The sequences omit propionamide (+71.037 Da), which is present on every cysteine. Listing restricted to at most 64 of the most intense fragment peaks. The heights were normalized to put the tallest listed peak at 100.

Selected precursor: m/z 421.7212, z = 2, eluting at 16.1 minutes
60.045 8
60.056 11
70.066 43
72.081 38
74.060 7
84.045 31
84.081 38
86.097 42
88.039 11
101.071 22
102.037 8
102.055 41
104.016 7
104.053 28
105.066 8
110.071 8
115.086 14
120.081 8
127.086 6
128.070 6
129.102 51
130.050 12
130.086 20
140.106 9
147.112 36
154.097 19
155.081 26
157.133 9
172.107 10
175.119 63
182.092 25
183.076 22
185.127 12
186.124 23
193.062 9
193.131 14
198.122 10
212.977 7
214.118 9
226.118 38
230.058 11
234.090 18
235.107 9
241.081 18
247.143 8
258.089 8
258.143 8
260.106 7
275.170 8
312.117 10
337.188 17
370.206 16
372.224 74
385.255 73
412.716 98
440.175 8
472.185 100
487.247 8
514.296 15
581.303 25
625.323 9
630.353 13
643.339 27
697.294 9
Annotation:
- 175.119: y1
- 385.255: y3
- 514.296: y4
- 643.339: y5
- 625.323: y5-H2O
- 182.092: b2-H2O
- 183.076: b2-NH3
- 312.117: b3-NH3
- 440.175: b4-H2O
- 101.071: a1
- 172.107: a2
- 412.716: parent-H2O^2
- 70.066: imm P
- 84.045: imm E-H2O
- 86.097: imm L/I
- 102.055: imm E
Suggested sequence: QAEEPLR [0.98]
Calculated monoisotopic mass: 841.4294 Da | Mass error: -1.8 ppm | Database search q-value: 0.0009 | Organism: Bos taurus | Order not shown by the fragments: Q1-A2, P5-L6

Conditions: The biological source of the sample is Bos taurus. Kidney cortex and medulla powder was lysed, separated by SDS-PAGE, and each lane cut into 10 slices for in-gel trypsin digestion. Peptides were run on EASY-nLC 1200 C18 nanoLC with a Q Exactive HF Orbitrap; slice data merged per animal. Recorded for this sample: strain: German Holstein; material: kidney cortex and medulla; medium: total mixed ration, 15% crude protein. The proteins underwent trypsin digestion. Mass spectrometer: Q Exactive HF.